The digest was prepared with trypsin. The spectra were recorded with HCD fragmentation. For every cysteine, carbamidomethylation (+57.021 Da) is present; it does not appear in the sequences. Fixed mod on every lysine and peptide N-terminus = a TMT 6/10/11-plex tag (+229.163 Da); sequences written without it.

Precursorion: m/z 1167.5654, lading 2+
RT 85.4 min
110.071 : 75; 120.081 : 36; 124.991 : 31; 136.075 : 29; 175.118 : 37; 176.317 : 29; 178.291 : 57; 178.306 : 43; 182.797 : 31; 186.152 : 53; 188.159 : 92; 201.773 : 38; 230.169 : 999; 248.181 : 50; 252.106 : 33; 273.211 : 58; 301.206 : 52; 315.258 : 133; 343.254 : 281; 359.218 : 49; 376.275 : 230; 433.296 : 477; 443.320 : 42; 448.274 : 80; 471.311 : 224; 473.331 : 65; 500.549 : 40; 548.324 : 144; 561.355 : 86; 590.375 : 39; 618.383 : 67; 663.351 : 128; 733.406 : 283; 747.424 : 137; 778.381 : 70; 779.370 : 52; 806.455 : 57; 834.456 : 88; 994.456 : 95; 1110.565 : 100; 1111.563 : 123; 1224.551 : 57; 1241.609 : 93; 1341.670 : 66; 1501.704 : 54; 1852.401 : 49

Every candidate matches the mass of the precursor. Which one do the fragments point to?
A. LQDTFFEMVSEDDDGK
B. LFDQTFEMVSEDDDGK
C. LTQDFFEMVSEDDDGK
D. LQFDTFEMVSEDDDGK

D = LQFDTFEMVSEDDDGK.

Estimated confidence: 99%
Matched peaks: 120.081 = imm(F); 230.169 = intact tag; 315.258 = a1+; 343.254 = b1+; 376.275 = y1+; 433.296 = y2+; 443.320 = a2+; 471.311 = b2+; 548.324 = y3+; 618.383 = b3+; 663.351 = y4+; 733.406 = b4+; 778.381 = y5+; 806.455 = a5+; 834.456 = b5+; 994.456 = y7+; 1110.565 = b7+; 1111.563 = b7+ iso1; 1224.551 = y9+; 1241.609 = b8+